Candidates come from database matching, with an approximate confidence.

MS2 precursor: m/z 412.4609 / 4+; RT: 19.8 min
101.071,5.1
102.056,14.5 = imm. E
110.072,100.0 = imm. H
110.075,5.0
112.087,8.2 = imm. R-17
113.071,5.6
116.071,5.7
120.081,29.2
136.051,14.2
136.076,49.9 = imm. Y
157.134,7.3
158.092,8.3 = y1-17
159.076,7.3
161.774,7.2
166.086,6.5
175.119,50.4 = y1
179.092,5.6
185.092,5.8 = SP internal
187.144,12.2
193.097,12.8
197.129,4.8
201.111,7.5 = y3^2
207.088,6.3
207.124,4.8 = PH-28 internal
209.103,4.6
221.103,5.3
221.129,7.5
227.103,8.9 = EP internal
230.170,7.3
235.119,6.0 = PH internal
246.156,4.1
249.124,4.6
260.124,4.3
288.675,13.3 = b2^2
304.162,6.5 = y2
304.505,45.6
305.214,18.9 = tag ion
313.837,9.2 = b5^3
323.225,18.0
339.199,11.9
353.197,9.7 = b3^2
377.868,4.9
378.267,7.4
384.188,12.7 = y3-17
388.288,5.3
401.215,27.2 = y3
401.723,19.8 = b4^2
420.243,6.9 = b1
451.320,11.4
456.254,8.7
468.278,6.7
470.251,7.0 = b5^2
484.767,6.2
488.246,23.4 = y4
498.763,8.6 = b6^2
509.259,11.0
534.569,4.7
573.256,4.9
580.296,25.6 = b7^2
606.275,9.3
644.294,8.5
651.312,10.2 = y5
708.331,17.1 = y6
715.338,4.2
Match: (+304.21)-DREPHGYSPER
Confidence: confident
Modifications: a TMTpro tag on the N-terminus
Chemical formula: C64[13C]7H108N20[15N]2O23
Mass error: +0.7 ppm
Cleavages seen: 10 of 10
Measured neutral mass: 1645.814 Da

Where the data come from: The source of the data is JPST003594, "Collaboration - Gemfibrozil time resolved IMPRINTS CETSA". The sample is from Homo sapiens. For digestion, trypsin was used. Which instrument and fragmentation? Q Exactive and HCD.